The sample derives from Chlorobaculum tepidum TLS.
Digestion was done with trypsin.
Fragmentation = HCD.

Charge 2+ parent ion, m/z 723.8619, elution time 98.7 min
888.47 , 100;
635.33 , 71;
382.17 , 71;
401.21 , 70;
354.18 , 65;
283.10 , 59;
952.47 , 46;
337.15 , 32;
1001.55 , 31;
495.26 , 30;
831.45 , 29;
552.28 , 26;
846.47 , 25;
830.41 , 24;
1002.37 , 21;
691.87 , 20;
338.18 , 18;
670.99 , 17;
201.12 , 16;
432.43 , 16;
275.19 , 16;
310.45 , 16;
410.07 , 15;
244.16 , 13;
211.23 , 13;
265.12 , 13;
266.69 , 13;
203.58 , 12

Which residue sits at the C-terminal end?
Arginine, i.e. R.

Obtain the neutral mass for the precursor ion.
The value is 1445.709 Da, the product of (m/z − 1.00728) and 2.

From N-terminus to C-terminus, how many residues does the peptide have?
The peptide is 13 residues long.

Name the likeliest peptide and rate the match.
1. [-17.0265]-QGNVLGLM[+15.9949]PHPER 99%

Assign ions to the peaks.
888.47 → y8-CH4SO+
635.33 → y5+
382.17 → b4+
401.21 → y3+
354.18 → a4+
283.10 → b3+
952.47 → y8+
1001.55 → y9-CH4SO+
495.26 → b5+
831.45 → y7-CH4SO+
552.28 → b6+

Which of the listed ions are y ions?
y3, y5 and y8.

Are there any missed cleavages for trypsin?
Zero missed sites.

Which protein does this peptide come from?
Phosphoribosylformylglycinamidine synthase subunit PurQ (purQ, Q8KCS5), residues 197 to 209.